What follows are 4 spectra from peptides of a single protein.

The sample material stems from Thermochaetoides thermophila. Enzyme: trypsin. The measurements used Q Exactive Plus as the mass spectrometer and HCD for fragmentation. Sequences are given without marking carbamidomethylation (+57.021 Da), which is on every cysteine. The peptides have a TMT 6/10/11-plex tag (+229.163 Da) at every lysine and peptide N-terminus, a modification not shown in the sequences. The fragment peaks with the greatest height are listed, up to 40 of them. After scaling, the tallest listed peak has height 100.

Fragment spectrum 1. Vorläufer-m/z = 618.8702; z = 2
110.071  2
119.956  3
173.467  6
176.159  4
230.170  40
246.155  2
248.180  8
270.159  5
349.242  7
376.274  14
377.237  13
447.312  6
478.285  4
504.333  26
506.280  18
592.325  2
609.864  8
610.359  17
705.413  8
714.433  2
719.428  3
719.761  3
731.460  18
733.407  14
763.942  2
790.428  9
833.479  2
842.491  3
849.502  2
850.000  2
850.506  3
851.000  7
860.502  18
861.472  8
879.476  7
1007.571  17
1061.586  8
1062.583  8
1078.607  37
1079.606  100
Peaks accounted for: 376.27 -> y1 +K | 447.31 -> y2 +A | 504.33 -> y3 +G | 731.46 -> y5 +NL | 860.50 -> y6 +E | 377.24 -> b1 +F | 506.28 -> b2 +E | 733.41 -> b4 +NL | 790.43 -> b5 +G | 861.47 -> b6 +A | 714.43 -> y5-NH3 | 842.49 -> y6-H2O | 349.24 -> a1 | 478.29 -> a2 | 592.33 -> a3 | 705.41 -> a4 | 609.86 -> prec-H2O^2 | 610.36 -> prec-NH3^2 | 230.17 -> cleaved tag
What it could be:
- FENLGAK, 99%

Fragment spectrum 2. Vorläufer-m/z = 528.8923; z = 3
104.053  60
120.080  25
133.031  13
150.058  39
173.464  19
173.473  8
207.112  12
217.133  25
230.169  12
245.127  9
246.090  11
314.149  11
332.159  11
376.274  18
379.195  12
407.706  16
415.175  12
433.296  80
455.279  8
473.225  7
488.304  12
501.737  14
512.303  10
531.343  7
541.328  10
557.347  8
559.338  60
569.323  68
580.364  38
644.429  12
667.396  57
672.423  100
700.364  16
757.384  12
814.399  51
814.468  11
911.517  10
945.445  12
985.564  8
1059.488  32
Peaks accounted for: 150.06 -> y1 +M | 455.28 -> b3 +GPA | 512.30 -> b4 +G | 569.32 -> b5 +G | 700.36 -> b6 +M | 757.38 -> b7 +G | 814.40 -> b8 +G | 945.45 -> b9 +M | 1059.49 -> b11 +GG | 541.33 -> a5 | 246.09 -> internal GGM | 104.05 -> imm M | 230.17 -> cleaved tag
What it could be:
- GPAGGMGGMGGMGGMM, 99%

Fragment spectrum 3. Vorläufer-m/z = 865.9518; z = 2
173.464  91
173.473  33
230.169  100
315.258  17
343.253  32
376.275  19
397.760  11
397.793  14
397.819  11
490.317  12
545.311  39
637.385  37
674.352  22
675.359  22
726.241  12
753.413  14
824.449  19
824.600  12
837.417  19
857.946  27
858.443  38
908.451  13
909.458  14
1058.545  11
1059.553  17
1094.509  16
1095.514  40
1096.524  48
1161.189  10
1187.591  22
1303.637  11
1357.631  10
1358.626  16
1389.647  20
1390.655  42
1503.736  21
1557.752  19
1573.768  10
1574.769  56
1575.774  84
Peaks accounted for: 376.28 -> y1 +K | 490.32 -> y2 +N | 637.39 -> y3 +F | 343.25 -> b1 +I | 545.31 -> b3 +SD | 674.35 -> b4 +E | 837.42 -> b5 +Y | 908.45 -> b6 +A | 1094.51 -> b8 +AD | 315.26 -> a1 | 230.17 -> cleaved tag | 909.46 -> b6+i
What it could be:
- ISDEYAADFNK, 99%

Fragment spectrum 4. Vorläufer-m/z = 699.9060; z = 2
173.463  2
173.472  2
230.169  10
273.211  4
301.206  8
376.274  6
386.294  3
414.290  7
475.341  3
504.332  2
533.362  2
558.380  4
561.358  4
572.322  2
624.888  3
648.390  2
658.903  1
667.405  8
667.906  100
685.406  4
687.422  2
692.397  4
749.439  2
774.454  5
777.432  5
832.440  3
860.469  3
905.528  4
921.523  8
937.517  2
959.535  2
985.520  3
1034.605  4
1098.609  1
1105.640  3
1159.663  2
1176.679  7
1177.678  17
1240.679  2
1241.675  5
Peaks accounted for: 376.27 -> y1 +K | 475.34 -> y2 +V | 985.52 -> y6 | 1098.61 -> y7 +I | 301.21 -> b1 +A | 414.29 -> b2 +I | 561.36 -> b3 +F | 648.39 -> b4 +S | 777.43 -> b5 +E | 558.38 -> y3-CH4SO | 687.42 -> y4-CH4SO | 774.45 -> y5-CH4SO | 921.52 -> y6-CH4SO | 1034.61 -> y7-CH4SO | 860.47 -> b6-CH4SO | 959.54 -> b7-CH4SO | 273.21 -> a1 | 386.29 -> a2 | 533.36 -> a3 | 749.44 -> a5 | 667.91 -> prec-CH4SO^2 | 230.17 -> cleaved tag
What it could be:
- AIFSEM(+15.99)VK, 99%

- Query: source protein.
  Mitochondrial heat shock protein 60-like protein (CTHT_0006080, G0RYB3, Chaetomium thermophilum).

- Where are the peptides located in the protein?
  FENLGAK (92-98), AIFSEMVK (124-131), ISDEYAADFNK (497-507), GPAGGMGGMGGMGGMM (560-575).

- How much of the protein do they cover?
  Out of 575 residues, 42; that is 7%.